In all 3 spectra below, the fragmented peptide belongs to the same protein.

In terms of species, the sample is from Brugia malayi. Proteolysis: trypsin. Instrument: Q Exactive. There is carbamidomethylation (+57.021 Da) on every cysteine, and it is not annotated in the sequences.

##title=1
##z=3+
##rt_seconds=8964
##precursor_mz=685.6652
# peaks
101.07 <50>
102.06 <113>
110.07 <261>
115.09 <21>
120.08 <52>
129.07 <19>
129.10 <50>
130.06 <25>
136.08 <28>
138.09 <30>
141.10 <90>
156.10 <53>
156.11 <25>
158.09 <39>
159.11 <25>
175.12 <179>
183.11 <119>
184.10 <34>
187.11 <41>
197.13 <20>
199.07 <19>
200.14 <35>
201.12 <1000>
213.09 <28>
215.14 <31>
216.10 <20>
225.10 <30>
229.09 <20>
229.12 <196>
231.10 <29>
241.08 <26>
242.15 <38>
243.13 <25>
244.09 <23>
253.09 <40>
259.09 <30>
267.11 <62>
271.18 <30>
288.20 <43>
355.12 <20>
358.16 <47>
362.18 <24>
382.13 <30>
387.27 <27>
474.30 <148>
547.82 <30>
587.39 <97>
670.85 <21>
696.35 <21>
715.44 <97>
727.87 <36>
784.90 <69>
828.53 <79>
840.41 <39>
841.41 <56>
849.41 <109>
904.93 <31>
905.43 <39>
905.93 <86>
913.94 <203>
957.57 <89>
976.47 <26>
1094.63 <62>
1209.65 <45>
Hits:
  DLEENNMN(deam)HELQISVLR	very high, 98%
Fragment annotation:
mz,ion
101.07,imm. Q
102.06,imm. E
110.07,imm. H
158.09,y(1)-NH3
159.11,int. SV-CO
175.12,y(1)
187.11,int. SV
201.12,a(2)
215.14,int. LE-CO
216.10,int. EN-CO
225.10,int. N(deam)H-CO
229.09,int. NN
229.12,b(2)
231.10,int. EE-CO
241.08,int. EE-H2O
242.15,int. LQ
243.13,int. LE
244.09,int. EN
253.09,int. N(deam)H
259.09,int. EE
267.11,int. HE
271.18,y(2)-NH3
288.20,y(2)
358.16,b(3)
382.13,int. N(deam)HE
387.27,y(3)
474.30,y(4)
547.82,y(9)²⁺
587.39,y(5)
670.85,y(11)²⁺
715.44,y(6)
727.87,y(12)²⁺
784.90,y(13)²⁺
828.53,y(7)
840.41,y(14)-H2O²⁺
849.41,y(14)²⁺
904.93,y(15)-H2O²⁺
905.43,y(15)-NH3²⁺
913.94,y(15)²⁺
957.57,y(8)
1094.63,y(9)
1209.65,y(10)

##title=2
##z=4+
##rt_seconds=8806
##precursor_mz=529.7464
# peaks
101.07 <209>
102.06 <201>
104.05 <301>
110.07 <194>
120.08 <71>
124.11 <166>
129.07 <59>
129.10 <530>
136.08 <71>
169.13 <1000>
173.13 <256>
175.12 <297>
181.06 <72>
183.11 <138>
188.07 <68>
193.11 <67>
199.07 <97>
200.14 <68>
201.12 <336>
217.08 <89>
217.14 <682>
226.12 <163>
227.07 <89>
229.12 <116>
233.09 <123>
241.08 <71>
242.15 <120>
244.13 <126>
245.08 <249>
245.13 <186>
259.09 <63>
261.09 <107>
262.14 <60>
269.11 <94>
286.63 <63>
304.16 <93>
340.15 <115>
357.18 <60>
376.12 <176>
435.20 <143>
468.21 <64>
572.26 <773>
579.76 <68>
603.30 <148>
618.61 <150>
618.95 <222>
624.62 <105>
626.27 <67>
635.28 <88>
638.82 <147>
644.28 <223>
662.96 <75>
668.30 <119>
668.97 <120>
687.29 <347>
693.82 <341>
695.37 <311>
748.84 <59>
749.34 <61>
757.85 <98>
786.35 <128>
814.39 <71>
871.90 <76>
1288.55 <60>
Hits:
  LMEDLQVEEDKVN(deam)HMER	very high, 99%
Fragment annotation:
mz,ion
101.07,imm. Q
102.06,imm. E
104.05,imm. M
110.07,imm. H
175.12,y(1)
201.12,int. DL-CO
217.08,int. ED-CO
217.14,a(2)
227.07,int. ED-H2O
229.12,int. DL
233.09,int. ME-CO
241.08,int. EE-H2O
242.15,int. LQ
244.13,int. DK
245.08,int. ED
245.13,b(2)
259.09,int. EE
261.09,int. ME
269.11,int. HM
286.63,y(4)²⁺
304.16,y(2)
357.18,int. DLQ
376.12,int. MED
435.20,y(3)
572.26,y(4)
579.76,y(9)²⁺
624.62,y(15)³⁺
635.28,y(10)-H2O²⁺
644.28,y(10)²⁺
668.30,y(16)³⁺
687.29,y(5)
693.82,y(11)²⁺
748.84,y(12)-H2O²⁺
749.34,y(12)-NH3²⁺
757.85,y(12)²⁺
786.35,y(6)
814.39,y(13)²⁺
871.90,y(14)²⁺

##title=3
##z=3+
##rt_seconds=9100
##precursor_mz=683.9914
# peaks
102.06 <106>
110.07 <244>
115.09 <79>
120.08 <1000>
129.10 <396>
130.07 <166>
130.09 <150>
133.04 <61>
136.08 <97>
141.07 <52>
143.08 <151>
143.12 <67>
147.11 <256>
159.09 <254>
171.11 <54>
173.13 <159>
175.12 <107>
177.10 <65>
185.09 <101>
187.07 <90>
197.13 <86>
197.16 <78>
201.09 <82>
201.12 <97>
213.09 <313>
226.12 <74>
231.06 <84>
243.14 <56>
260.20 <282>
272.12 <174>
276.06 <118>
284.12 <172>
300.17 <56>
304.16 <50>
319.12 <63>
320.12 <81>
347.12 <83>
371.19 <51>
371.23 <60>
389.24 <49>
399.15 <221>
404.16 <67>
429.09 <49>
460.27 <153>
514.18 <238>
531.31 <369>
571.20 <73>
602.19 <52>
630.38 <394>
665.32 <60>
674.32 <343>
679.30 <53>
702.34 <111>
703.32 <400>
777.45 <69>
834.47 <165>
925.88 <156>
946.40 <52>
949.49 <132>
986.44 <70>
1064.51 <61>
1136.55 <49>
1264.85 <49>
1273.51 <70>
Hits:
  KN(deam)CWIPDADDGFVAAEIK	high, 90%
Fragment annotation:
mz,ion
102.06,imm. E
115.09,int. AA-CO
120.08,imm. F
129.10,y(1)-H2O
130.09,y(1)-NH3
133.04,imm. C(cam)
143.08,int. AA
143.12,int. VA-CO
147.11,y(1)
159.09,imm. W
171.11,int. VA
185.09,int. PD-CO
187.07,int. DA
201.09,int. AE
213.09,int. PD
226.12,b(2)-H2O
231.06,int. DD
260.20,y(2)
272.12,int. AAE
276.06,int. N(deam)C
284.12,int. PDA
300.17,int. WI
304.16,int. GFV
319.12,int. CW-CO
320.12,int. DGF
347.12,int. CW
371.19,int. VAAE
371.23,y(3)-H2O
389.24,y(3)
399.15,int. PDAD
404.16,b(3)
460.27,y(4)
514.18,int. PDADD
531.31,y(5)
571.20,int. PDADDG
630.38,y(6)
665.32,y(13)-H2O²⁺
674.32,y(13)²⁺
703.32,b(5)
777.45,y(7)
834.47,y(8)
949.49,y(9)
986.44,b(8)
1273.51,b(11)

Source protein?
BMA-MYO-3 (Bma-myo-3, A0A1P6BIP7).